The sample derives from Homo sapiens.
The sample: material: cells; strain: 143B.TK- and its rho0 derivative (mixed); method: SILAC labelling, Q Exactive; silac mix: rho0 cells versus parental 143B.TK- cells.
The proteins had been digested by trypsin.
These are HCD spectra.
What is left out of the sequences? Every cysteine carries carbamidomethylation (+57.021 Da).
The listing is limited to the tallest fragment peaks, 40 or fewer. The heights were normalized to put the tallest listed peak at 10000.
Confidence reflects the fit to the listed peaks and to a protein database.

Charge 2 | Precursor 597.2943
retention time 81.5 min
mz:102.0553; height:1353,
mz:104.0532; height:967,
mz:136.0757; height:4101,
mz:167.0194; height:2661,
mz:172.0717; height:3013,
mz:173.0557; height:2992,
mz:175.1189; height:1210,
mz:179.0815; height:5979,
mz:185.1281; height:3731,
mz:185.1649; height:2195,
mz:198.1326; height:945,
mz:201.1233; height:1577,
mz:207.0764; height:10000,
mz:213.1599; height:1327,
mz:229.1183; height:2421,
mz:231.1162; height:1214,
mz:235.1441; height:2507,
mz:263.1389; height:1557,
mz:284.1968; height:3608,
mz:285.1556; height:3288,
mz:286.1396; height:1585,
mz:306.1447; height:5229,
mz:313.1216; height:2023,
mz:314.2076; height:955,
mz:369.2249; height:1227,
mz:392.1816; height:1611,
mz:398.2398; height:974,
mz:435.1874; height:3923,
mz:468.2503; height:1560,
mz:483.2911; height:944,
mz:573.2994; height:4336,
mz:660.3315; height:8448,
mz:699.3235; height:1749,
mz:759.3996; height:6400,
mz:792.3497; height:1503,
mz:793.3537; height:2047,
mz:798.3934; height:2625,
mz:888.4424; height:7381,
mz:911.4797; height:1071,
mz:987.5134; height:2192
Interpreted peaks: y(1)+ (175.1189), y(5)+ (573.2994), y(6)+ (660.3315), y(7)+ (759.3996), y(8)+ (888.4424), y(9)+ (987.5134), b(1)+ (207.0764), b(2)+ (306.1447), b(3)+ (435.1874), a(1)+ (179.0815), int. VE-CO (201.1233), int. VE (229.1183), Imm-E (102.0553), Imm-Y (136.0757)
Proposed sequence: (carb)-YVEVSPATER
Assignment confidence: 99%
Modifications: carbamylation on the N-terminus; Elemental formula: C51H80N14O19; Calculated monoisotopic mass: 1192.5724 Da; Share of listed intensity explained: 56%; Backbone bonds with an ion: 6 of 9; Order taken from the database: P6-E9